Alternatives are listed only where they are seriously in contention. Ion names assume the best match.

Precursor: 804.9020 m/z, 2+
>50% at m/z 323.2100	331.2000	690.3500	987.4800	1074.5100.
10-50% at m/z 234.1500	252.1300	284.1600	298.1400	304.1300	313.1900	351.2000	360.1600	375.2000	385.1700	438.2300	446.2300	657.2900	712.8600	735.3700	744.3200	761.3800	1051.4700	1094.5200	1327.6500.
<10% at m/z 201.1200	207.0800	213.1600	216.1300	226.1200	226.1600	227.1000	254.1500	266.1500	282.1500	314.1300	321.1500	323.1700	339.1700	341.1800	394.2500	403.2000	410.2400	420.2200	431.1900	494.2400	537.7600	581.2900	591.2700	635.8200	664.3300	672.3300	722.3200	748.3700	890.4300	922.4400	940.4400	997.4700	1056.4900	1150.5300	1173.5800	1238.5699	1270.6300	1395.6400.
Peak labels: y2-18 (216.1300) | internal-APG (226.1200) | a3 (254.1500) | internal-PVS-18 (266.1500) | b3 (282.1500) | internal-PVS (284.1600) | internal-PEA (298.1400) | y3-18 (313.1900) | b4-18 (321.1500) | internal-APGP (323.1700) | y3 (331.2000) | b4 (339.1700) | internal-GPVS (341.1800) | internal-SPEA (385.1700) | internal-APFD (431.1900) | y4 (446.2300) | y9^2 (494.2400) | y10^2 (537.7600) | internal-PVSPEA (581.2900) | y12^2 (635.8200) | internal-PEAPFD (657.2900) | y13^2 (664.3300) | y6-18 (672.3300) | y6 (690.3500) | y14^2 (712.8600) | y15^2 (748.3700) | y7 (761.3800) | y8 (890.4300) | y9 (987.4800) | y10-18 (1056.4900) | y10 (1074.5100) | y11 (1173.5800) | y12 (1270.6300) | y13 (1327.6500)
First choice: (+42.01)-AAPGPVSPEAPFDPSK
Confidence in the match: secure
Mods: acetylation on the N-terminus; Matched intensity: 62%; Backbone bonds with an ion: 12 of 15; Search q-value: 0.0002; Protein match: HIG1 domain family, member 2A (Higd2a, F7FGX2); Organism: Rattus norvegicus; Measured neutral mass: 1607.789 Da

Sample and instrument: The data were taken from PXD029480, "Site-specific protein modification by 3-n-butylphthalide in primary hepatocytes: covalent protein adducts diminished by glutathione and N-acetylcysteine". The biological material was derived from Rattus norvegicus. The study compares the hepatotoxicity of 3-n-butylphthalide and its major metabolites in primary human and rat hepatocytes, and maps covalent protein adducts formed by the reactive metabolite 3-OH-NBP. It also tests whether glutathione or N-acetylcysteine reduces these adducts. The single deposited run appears to be a control sample from rat hepatocytes. Digestion enzyme: trypsin. MS instrument: Q Exactive HF-X.